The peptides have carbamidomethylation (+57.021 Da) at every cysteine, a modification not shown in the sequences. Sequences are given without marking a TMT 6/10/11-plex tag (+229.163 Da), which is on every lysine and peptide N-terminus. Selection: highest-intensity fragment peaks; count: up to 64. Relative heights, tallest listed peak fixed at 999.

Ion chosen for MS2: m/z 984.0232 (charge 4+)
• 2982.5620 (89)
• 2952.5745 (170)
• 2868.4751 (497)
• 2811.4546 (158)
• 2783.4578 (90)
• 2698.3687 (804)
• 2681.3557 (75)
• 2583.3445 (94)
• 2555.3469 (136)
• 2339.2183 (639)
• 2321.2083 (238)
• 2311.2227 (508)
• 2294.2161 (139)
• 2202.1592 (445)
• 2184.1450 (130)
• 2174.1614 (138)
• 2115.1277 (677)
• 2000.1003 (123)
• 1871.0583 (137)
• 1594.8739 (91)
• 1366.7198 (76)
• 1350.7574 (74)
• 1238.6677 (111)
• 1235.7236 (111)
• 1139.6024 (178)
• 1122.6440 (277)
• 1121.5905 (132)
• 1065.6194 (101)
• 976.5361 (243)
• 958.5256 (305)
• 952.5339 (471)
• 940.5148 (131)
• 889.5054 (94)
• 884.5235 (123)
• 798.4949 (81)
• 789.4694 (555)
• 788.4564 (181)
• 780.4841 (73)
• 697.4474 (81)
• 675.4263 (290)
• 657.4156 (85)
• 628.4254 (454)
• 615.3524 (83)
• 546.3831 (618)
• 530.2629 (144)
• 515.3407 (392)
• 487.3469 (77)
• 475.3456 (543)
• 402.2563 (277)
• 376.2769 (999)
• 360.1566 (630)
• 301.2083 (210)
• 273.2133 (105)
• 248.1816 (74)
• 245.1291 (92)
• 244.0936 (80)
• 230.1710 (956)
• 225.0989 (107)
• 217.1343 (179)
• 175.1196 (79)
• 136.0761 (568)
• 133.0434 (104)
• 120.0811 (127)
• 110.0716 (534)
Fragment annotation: 376.2769 y1 +K; 475.3456 y2 +V; 546.3831 y3 +A; 675.4263 y4 +E; 789.4694 y5 +N; 952.5339 y6 +Y; 1065.6194 y7 +L; 1122.6440 y8 +G; 1235.7236 y9 +L; 1350.7574 y10 +D; 1594.8739 y12 +PF; 301.2083 b1 +A; 402.2563 b2 +T; 515.3407 b3 +I; 628.4254 b4 +L; 788.4564 b5 +C; 889.5054 b6 +T; 976.5361 b7 +S; 1139.6024 b8 +Y; 1238.6677 b9 +V; 1366.7198 b10 +Q; 1871.0583 b12 +FK; 2000.1003 b13 +E; 2115.1277 b14 +D; 2202.1592 b15 +S; 2339.2183 b16 +H; 2583.3445 b18 +PF; 2698.3687 b19 +D; 2811.4546 b20 +L; 2868.4751 b21 +G; 657.4156 y4-H2O; 958.5256 b7-H2O; 1121.5905 b8-H2O; 2184.1450 b15-H2O; 2321.2083 b16-H2O; 2681.3557 b19-NH3; 273.2133 a1; 487.3469 a3; 2174.1614 a15; 2311.2227 a16; 2555.3469 a18; 2783.4578 a20; 217.1343 int. PF-CO; 225.0989 int. SH; 244.0936 int. NE; 245.1291 int. PF; 360.1566 int. PFD; 530.2629 int. PFDLG; 110.0716 Imm-H; 120.0811 Imm-F; 133.0434 Imm-C(cam); 136.0761 Imm-Y; 230.1710 intact tag
First choice: ATILCTSYVQFKEDSHPFDLGLYNEAVK [0.99]
Modifications: only the fixed ones | Calculated mass: 3932.0639 Da | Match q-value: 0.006 | Species: Homo sapiens | Neutral mass: 3932.064 Da

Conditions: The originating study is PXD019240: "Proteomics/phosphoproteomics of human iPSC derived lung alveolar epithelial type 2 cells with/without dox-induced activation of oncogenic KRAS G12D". The specimen is from Homo sapiens. Recorded for this sample: strain: iPSC line with NKX2-1 GFP and SFTPC tdTomato reporters; material: iPSC-derived alveolar epithelial type 2 cells; genotype: doxycycline-inducible KRAS G12D in AAVS1; extract: whole proteome; tmt mix: doxycycline vs vehicle. Enzymatic digestion was performed using trypsin. What were the spectra measured on? Q Exactive HF-X. Fragments with a clear isotope pattern were recalculated as singly charged ions.